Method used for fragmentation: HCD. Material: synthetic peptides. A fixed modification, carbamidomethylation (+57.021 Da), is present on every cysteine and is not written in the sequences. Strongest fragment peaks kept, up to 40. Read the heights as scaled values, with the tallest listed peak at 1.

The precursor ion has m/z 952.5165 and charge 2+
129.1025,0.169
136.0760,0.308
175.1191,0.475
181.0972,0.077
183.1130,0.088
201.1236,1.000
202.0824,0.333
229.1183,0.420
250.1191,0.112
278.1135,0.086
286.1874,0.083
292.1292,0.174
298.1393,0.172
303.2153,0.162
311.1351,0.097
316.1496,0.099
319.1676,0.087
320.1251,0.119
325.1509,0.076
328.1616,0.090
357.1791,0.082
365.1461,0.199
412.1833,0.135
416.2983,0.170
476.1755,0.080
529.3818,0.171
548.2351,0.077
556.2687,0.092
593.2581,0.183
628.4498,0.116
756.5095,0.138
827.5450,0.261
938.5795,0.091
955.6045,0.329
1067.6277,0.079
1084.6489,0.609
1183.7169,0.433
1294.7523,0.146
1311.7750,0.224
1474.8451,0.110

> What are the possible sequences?
#1 DISNYQVEQAQVLLKR (confident)

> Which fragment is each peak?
{"136.0760": "imm(Y)", "175.1191": "y1", "201.1236": "a2", "202.0824": "SN internal", "229.1183": "b2", "250.1191": "NY-CO internal", "278.1135": "NY internal", "286.1874": "y2-NH3", "292.1292": "YQ internal", "298.1393": "b3-H2O", "303.2153": "y2", "316.1496": "b3", "328.1616": "QAQ internal", "357.1791": "QVE internal", "365.1461": "SNY internal", "412.1833": "b4-H2O", "416.2983": "y3", "529.3818": "y4", "593.2581": "b5", "628.4498": "y5", "756.5095": "y6", "827.5450": "y7", "938.5795": "y8-NH3", "955.6045": "y8", "1067.6277": "y9-NH3", "1084.6489": "y9", "1183.7169": "y10", "1294.7523": "y11-NH3", "1311.7750": "y11", "1474.8451": "y12"}